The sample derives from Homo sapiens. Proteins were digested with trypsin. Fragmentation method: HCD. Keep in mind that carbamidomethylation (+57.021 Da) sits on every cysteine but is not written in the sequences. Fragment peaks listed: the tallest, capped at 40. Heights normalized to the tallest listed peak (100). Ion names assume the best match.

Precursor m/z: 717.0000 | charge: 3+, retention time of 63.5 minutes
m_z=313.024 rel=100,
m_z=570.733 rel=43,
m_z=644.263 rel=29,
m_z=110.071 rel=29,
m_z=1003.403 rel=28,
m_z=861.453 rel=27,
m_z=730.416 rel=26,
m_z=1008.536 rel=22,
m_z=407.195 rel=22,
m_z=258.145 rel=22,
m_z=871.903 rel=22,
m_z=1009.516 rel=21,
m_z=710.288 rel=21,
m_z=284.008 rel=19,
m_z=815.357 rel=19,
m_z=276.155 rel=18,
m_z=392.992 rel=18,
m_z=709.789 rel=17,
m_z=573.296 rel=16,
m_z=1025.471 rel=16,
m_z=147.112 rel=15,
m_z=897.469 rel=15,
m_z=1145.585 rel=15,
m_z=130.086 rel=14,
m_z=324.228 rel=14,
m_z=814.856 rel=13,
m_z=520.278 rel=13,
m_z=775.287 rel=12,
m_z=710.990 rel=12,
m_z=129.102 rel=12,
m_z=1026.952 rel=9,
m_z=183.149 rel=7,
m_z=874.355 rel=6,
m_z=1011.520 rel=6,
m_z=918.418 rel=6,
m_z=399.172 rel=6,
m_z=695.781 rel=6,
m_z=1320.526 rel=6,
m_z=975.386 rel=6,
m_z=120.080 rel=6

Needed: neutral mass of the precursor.
2147.978 Da, found by subtracting 1.00728 from the m/z and multiplying the difference by 3.

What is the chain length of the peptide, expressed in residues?
A total of 18 residues.

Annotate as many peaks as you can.
y1 +K: 147.11
y2 +E: 276.16
y3 +M: 407.20
y4 +L: 520.28
y6 +PI: 730.42
y7 +M: 861.45
y8 +F: 1008.54
y9 +H: 1145.59
y9++: 573.30
y15++: 918.42
y17++ +DV: 1025.47
b12++: 710.29
b14++ +PI: 815.36
b15++ +L: 871.90
y1-H2O: 129.10
y1-NH3: 130.09
y2-H2O: 258.15
precursor-H2O+++: 710.99
int. PIL: 324.23
imm. H: 110.07
imm. F: 120.08

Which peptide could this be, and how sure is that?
{"[Acetyl]-GDVDMSEVEHFMPILMEK": "90%"}

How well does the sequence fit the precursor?
The calculated m/z equals 716.9932; accordingly, the error equals +9.5 ppm.